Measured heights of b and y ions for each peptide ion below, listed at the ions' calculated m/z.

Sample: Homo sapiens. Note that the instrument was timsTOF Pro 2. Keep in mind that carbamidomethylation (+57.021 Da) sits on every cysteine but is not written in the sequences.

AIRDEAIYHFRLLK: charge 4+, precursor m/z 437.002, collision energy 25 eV
338.729 = 59 [y(5)++]
385.214 = 43 [b(7)++]
407.258 = 100 [y(6)++]
456.257 = 42 [b(4)+]
488.790 = 11 [y(7)++]
529.382 = 49 [y(4)+]
545.332 = 64 [y(8)++]
585.299 = 76 [b(5)+]
656.336 = 23 [b(6)+]
676.450 = 38 [y(5)+]
702.885 = 82 [y(11)++]
813.509 = 33 [y(6)+]
976.573 = 5 [y(7)+]
1089.657 = 39 [y(8)+]

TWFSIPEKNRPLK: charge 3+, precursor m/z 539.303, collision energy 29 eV
288.134 = 20 [b(2)+]
357.250 = 14 [y(3)+]
491.296 = 100 [y(8)++]
513.351 = 12 [y(4)+]
547.838 = 24 [y(9)++]
591.354 = 21 [y(10)++]
627.394 = 12 [y(5)+]
664.888 = 40 [y(11)++]
735.399 = 10 [b(12)++]
755.489 = 25 [y(6)+]
757.928 = 19 [y(12)++]
884.531 = 12 [y(7)+]
981.584 = 36 [y(8)+]

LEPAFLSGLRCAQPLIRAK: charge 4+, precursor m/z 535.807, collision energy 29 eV
243.134 = 78 [b(2)+]
349.240 = 60 [y(6)++]
374.251 = 34 [y(3)+]
487.335 = 88 [y(4)+]
671.376 = 72 [b(6)+]
697.472 = 56 [y(6)+]
735.422 = 100 [y(13)++]
791.964 = 35 [y(14)++]
865.498 = 68 [y(15)++]
896.568 = 15 [y(8)+]
901.017 = 63 [y(16)++]
1056.598 = 30 [y(9)+]

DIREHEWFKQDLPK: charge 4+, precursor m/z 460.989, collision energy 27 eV
244.166 = 70 [y(2)+]
390.685 = 54 [b(6)++]
472.277 = 40 [y(4)+]
483.725 = 100 [b(7)++]
514.262 = 50 [b(4)+]
531.293 = 46 [y(8)++]
595.814 = 43 [y(9)++]
600.335 = 45 [y(5)+]
651.321 = 31 [b(5)+]
685.336 = 35 [b(10)++]
728.430 = 49 [y(6)+]
742.849 = 45 [b(11)++]
780.363 = 40 [b(6)+]
875.499 = 41 [y(7)+]
966.443 = 47 [b(7)+]
1113.511 = 50 [b(8)+]

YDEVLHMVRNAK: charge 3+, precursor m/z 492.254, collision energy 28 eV
279.098 = 37 [b(2)+]
408.140 = 6 [b(3)+]
428.235 = 100 [y(7)++]
484.777 = 47 [y(8)++]
488.294 = 12 [y(4)+]
534.311 = 29 [y(9)++]
587.362 = 49 [y(5)+]
598.832 = 40 [y(10)++]
629.306 = 29 [b(10)++]
656.346 = 25 [y(11)++]
718.403 = 42 [y(6)+]
757.352 = 23 [b(6)+]
855.462 = 18 [y(7)+]
968.546 = 21 [y(8)+]
1067.614 = 20 [y(9)+]

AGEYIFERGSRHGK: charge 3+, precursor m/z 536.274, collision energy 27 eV
258.108 = 31 [b(3)+]
421.172 = 8 [b(4)+]
537.284 = 62 [y(9)++]
593.826 = 54 [y(10)++]
675.357 = 36 [y(11)++]
702.344 = 43 [b(12)++]
739.879 = 43 [y(12)++]
768.389 = 100 [y(13)++]
797.449 = 11 [y(7)+]

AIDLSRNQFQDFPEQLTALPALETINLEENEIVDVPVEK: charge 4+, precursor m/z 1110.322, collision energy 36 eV
375.224 = 43 [y(3)+]
472.277 = 100 [y(4)+]
571.345 = 32 [y(5)+]
656.373 = 23 [b(6)+]
686.372 = 26 [y(6)+]
718.352 = 23 [b(12)++]
766.878 = 27 [b(13)++]
785.440 = 31 [y(7)+]
898.474 = 22 [b(8)+]
898.524 = 42 [y(8)+]
951.971 = 17 [b(16)++]
1027.567 = 21 [y(9)+]
1038.013 = 28 [b(18)++]
1094.555 = 43 [b(19)++]
1126.089 = 21 [y(20)++]
1141.610 = 18 [y(10)+]
1143.082 = 24 [b(20)++]
1173.601 = 16 [b(10)+]
1178.600 = 3 [b(21)++]
1218.149 = 7 [y(22)++]
1235.142 = 16 [b(22)++]
1268.673 = 16 [y(23)++]
1270.652 = 21 [y(11)+]
1288.628 = 19 [b(11)+]
1299.664 = 27 [b(23)++]
1325.215 = 23 [y(24)++]
1350.187 = 23 [b(24)++]
1399.695 = 20 [y(12)+]
1406.729 = 28 [b(25)++]
1435.696 = 15 [b(12)+]
1512.779 = 24 [y(13)+]

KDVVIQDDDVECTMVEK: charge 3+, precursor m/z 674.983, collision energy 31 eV
276.155 = 28 [y(2)+]
375.224 = 18 [y(3)+]
384.175 = 77 [y(6)++]
442.266 = 47 [b(4)+]
448.696 = 61 [y(7)++]
498.230 = 53 [y(8)++]
506.264 = 31 [y(4)+]
514.748 = 53 [b(9)++]
555.350 = 100 [b(5)+]
564.283 = 45 [b(10)++]
607.312 = 26 [y(5)+]
628.804 = 53 [b(11)++]
683.409 = 24 [b(6)+]
708.819 = 26 [b(12)++]
734.800 = 31 [y(12)++]
767.343 = 24 [y(6)+]
791.342 = 50 [y(13)++]
798.436 = 26 [b(7)+]
874.398 = 21 [b(15)++]
896.385 = 89 [y(7)+]
913.463 = 30 [b(8)+]
995.454 = 26 [y(8)+]
1028.490 = 81 [b(9)+]
1110.481 = 46 [y(9)+]
1127.558 = 34 [b(10)+]
1225.508 = 24 [y(10)+]
1256.600 = 26 [b(11)+]
1340.534 = 49 [y(11)+]
1416.631 = 24 [b(12)+]

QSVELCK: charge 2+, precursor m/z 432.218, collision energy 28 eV
307.143 = 19 [y(2)+]
420.228 = 93 [y(3)+]
444.209 = 40 [b(4)+]
549.270 = 100 [y(4)+]
648.339 = 43 [y(5)+]
717.324 = 44 [b(6)+]
735.371 = 39 [y(6)+]

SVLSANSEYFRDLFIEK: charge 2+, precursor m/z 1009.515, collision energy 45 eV
389.239 = 75 [y(3)+]
458.261 = 100 [b(5)+]
536.308 = 62 [y(4)+]
1230.652 = 9 [y(9)+]
1369.638 = 22 [b(12)+]
1446.726 = 49 [y(11)+]
1560.769 = 43 [y(12)+]

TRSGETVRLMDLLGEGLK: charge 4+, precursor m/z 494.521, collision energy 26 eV
258.156 = 35 [b(2)+]
308.687 = 5 [y(6)++]
317.218 = 32 [y(3)+]
402.210 = 43 [b(4)+]
446.261 = 33 [y(4)+]
503.282 = 69 [y(5)+]
531.252 = 71 [b(5)+]
616.366 = 60 [y(6)+]
623.814 = 100 [b(11)++]
680.356 = 86 [b(12)++]
729.451 = 20 [y(7)+]
736.898 = 69 [b(13)++]

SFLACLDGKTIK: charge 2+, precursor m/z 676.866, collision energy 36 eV
235.108 = 100 [b(2)+]
260.197 = 87 [y(2)+]
348.192 = 68 [b(3)+]
546.361 = 62 [y(5)+]
661.388 = 32 [y(6)+]
774.472 = 73 [y(7)+]
807.371 = 27 [b(7)+]
934.503 = 35 [y(8)+]
1005.540 = 45 [y(9)+]
1093.535 = 23 [b(10)+]
1118.624 = 45 [y(10)+]
1206.619 = 28 [b(11)+]

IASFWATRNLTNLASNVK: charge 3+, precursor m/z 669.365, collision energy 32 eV
423.738 = 76 [y(8)++]
447.256 = 73 [y(4)+]
518.293 = 43 [y(5)+]
580.814 = 61 [b(10)++]
631.338 = 100 [b(11)++]
631.377 = 42 [y(6)+]
665.875 = 48 [y(12)++]
676.345 = 33 [b(6)+]
701.394 = 55 [y(13)++]
745.420 = 70 [y(7)+]
794.434 = 68 [y(14)++]
846.468 = 17 [y(8)+]
867.968 = 60 [y(15)++]
911.484 = 59 [y(16)++]
930.492 = 85 [b(17)++]
947.003 = 17 [y(17)++]
1047.537 = 6 [b(9)+]

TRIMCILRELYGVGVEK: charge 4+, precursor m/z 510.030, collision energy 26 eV
432.245 = 65 [y(4)+]
587.315 = 57 [b(9)++]
588.335 = 43 [y(6)+]
631.859 = 100 [y(11)++]
643.857 = 71 [b(10)++]
753.900 = 63 [b(12)++]
768.416 = 62 [y(13)++]